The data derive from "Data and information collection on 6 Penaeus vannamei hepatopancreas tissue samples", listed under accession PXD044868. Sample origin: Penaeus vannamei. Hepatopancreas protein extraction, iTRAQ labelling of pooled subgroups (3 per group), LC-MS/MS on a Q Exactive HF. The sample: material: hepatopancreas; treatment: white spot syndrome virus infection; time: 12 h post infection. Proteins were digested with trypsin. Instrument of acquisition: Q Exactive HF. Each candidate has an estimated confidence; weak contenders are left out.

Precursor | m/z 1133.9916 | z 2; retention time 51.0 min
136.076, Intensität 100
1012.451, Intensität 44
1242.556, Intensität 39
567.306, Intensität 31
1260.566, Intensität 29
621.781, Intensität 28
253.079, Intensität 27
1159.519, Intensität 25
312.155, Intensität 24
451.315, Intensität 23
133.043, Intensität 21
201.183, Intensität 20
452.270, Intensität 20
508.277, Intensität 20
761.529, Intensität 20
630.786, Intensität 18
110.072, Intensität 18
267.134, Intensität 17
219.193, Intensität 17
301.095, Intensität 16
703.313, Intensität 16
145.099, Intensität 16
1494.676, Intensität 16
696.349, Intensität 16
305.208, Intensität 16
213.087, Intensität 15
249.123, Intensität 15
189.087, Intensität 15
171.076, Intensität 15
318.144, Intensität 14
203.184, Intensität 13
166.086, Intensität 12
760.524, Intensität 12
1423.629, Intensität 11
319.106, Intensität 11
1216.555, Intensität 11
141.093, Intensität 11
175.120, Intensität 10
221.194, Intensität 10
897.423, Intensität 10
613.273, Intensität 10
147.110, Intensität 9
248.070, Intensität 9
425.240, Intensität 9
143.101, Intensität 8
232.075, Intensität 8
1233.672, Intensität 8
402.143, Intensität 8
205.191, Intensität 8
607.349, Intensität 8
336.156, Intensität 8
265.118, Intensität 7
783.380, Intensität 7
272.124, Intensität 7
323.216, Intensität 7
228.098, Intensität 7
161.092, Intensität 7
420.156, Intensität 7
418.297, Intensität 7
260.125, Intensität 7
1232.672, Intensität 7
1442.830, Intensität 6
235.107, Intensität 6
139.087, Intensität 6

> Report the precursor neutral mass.
2265.969 Da; that is (m/z − 1.00728) times 2.

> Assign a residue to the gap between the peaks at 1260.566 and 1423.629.
The residue matching the gap of 163.063 is tyrosine (Y), residue mass 163.063.

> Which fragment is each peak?
y_1 +F: 166.086
y_2 +T: 267.134
b_2 +(+304.21)-FD: 567.306
b_3 +E: 696.349
b_4 +S: 783.380
b_5 +N: 897.423
b_6 +D: 1012.451
b_7 +F: 1159.519
b_8 +T: 1260.566
b_9 +Y: 1423.629
b_10 +A: 1494.676
y_2-18: 249.123
y_3-18: 336.156
b_8-18: 1242.556
internal SAT: 260.125
internal AC(+57.02)S-18: 301.095
internal AC(+57.02)S: 319.106
internal C(+57.02)SAT: 420.156
immonium C(cam): 133.043
immonium Y: 136.076

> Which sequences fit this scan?
(+304.21)-FDESNDFTYAC(+57.02)SATSTF (firm)

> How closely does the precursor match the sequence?
Taking 1133.9912 as the calculated m/z, the error equals +0.3 ppm.

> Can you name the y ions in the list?
y1 and y2.

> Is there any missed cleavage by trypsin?
None.

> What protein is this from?
Neuroglian (C7M84_016522, A0A3R7PG69), residues 197 to 213.